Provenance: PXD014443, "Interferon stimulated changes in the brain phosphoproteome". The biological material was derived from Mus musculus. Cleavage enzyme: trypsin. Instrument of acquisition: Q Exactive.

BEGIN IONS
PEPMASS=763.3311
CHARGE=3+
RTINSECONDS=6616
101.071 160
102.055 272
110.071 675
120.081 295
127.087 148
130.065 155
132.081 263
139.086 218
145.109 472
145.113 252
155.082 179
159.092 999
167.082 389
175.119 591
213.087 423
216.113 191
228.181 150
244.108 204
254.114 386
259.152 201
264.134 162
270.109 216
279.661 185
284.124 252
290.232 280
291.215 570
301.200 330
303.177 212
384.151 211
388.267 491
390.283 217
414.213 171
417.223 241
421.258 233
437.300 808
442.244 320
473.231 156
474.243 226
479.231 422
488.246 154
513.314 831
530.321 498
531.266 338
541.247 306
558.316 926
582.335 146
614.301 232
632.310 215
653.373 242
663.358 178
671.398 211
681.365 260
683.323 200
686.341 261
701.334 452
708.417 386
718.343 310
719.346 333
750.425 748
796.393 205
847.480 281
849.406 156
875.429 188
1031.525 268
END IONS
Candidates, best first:
#1 (+144.10)-NSAGGTSVGWDS(+79.97)PPAS(+79.97)PLQR, probability 99%
Modified residues: an iTRAQ 4-plex tag on the N-terminus, phosphorylation on S12 and phosphorylation on S16
Molecular formula: C88[13C]3H144N27[15N]O37P2
Calculated monoisotopic mass: 2286.9793 Da
Mass error: -3.4 ppm
Explained intensity: 35%
Protein: Alpha-1-syntrophin (Snta1, Q61234)
Taxon: Mus musculus
Neutral mass: 2286.971 Da
Fragment ions:
- y1, 175.119
- y2, 303.177
- y4, 513.314
- y8++, 473.231
- b1, 259.152
- b3, 417.223
- b4, 474.243
- b5, 531.266
- b6, 632.310
- b7, 719.346
- b9, 875.429
- y5-H3PO4, 582.335
- y6-H3PO4, 653.373
- y7-H3PO4, 750.425
- y8-H3PO4, 847.480
- b6-H2O, 614.301
- b7-H2O, 701.334
- imm(Q), 101.071
- imm(W), 159.092
- whole tag, 145.109